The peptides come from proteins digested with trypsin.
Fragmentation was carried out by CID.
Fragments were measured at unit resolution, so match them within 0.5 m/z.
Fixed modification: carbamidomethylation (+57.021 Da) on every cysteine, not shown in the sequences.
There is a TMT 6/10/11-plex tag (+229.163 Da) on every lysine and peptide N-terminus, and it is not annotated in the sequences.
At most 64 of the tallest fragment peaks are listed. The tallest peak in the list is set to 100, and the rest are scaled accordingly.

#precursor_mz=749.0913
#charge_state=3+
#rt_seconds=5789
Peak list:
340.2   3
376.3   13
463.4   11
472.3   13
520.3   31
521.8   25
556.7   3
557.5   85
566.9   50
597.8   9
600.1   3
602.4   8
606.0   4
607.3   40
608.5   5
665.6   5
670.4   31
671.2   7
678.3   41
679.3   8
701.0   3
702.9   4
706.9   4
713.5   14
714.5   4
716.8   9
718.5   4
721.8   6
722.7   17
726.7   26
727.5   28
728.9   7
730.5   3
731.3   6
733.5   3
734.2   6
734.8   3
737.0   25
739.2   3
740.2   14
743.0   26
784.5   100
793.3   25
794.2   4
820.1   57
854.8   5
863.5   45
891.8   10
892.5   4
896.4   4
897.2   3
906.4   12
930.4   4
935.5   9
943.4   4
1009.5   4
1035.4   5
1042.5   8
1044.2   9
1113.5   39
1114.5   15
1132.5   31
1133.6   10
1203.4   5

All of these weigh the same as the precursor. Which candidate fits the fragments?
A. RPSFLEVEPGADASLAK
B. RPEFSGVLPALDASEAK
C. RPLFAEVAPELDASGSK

(C)
b and y ions matched: 6 for A, 5 for B and 29 for C.

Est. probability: 0.99
Annotated peaks:
y1: 376.3
y2: 463.4
b6^2: 472.3
y3: 520.3
b7^2: 521.8
b8^2: 557.5
y9^2: 566.9
y10^2: 602.4
b9^2: 606.0
y4: 607.3
y4 iso1: 608.5
b10^2: 670.4
y5: 678.3
y5 iso1: 679.3
y12^2: 716.8
b11^2: 726.7
b12^2: 784.5
y6: 793.3
y6 iso1: 794.2
b13^2: 820.1
b14^2: 863.5
b15^2: 891.8
y7: 906.4
y16^2: 930.4
b16^2: 935.5
b6: 943.4
y8: 1035.4
b7: 1042.5
b8: 1113.5
b8 iso1: 1114.5
y9: 1132.5
y9 iso1: 1133.6